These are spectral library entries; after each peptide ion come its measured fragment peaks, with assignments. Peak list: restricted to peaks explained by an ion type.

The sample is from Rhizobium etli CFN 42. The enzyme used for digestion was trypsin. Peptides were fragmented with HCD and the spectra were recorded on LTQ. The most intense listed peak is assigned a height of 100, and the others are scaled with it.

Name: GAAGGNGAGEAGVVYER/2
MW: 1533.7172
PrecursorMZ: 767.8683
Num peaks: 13
175.119 45 y1
411.162 21 b6-NH3
467.225 32 y3
566.293 32 y4
704.380 100 y6-H2O
722.382 27 y6
759.360 45 prec-NH3 2+
793.423 41 y7
922.466 9 y8
979.486 94 y9
1050.522 21 y10
1107.543 53 y11
1221.579 12 y12
How sure: 0.99